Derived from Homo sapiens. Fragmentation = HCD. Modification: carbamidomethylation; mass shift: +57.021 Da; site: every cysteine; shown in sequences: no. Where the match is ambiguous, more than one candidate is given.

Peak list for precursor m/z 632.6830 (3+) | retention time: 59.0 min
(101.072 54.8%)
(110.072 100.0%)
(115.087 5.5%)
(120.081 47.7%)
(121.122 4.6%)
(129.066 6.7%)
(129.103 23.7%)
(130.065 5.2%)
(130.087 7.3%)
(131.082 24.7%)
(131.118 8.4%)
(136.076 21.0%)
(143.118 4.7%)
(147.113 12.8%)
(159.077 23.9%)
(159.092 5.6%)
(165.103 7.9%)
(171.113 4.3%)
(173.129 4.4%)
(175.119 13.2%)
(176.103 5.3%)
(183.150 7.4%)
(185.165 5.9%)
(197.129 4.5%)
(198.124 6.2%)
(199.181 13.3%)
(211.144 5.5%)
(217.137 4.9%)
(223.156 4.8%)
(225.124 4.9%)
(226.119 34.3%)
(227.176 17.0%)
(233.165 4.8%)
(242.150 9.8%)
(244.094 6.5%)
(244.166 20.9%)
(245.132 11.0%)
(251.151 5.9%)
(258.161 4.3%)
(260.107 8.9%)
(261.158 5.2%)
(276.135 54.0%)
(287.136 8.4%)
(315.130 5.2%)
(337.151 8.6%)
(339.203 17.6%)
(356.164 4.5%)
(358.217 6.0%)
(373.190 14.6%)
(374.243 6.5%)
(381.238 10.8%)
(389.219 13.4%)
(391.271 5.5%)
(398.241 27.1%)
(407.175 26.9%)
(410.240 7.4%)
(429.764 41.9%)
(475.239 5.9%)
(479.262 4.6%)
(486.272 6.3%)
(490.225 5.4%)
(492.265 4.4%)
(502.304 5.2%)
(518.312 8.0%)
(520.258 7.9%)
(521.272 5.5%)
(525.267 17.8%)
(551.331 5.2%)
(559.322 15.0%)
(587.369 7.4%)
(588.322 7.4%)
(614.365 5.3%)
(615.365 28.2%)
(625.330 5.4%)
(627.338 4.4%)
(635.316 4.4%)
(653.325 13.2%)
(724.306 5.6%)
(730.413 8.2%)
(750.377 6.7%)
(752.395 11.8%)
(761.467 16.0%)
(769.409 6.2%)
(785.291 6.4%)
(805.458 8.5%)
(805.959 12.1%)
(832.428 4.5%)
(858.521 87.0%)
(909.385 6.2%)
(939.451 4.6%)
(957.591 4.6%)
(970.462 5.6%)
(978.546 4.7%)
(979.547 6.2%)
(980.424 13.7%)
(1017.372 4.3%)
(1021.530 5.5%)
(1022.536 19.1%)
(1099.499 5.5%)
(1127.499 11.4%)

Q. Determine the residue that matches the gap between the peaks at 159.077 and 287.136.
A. Measured gap 128.059 versus residue mass 128.059: a match to glutamine (Q).

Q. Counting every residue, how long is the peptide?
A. Number of residues: 18.

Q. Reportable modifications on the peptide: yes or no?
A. No modifications to list.

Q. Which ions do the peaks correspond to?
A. 101.07 (immonium Q); 110.07 (immonium H); 129.10 (y1-H2O); 130.09 (y1-NH3); 131.08 (a2); 147.11 (y1); 159.08 (b2); 244.17 (y2); 287.14 (b3); 315.13 (internal ADQ); 339.20 (internal PQL); 381.24 (y7 2+); 410.24 (internal PQLA); 429.76 (y8 2+); 518.31 (internal PLGHL); 525.27 (internal PQLAD); 551.33 (y5); 615.37 (internal PPLGHL); 625.33 (b6); 653.33 (internal PQLADQ); 761.47 (y7); 805.46 (y15 2+); 805.96 (y15 2+ iso1); 858.52 (y8); 939.45 (b9); 957.59 (y9)

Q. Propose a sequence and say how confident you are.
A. SAQPQLADQVPPLGHLPK - high

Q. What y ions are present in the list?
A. y1, y2, y5, y7, y8, y9 and y15.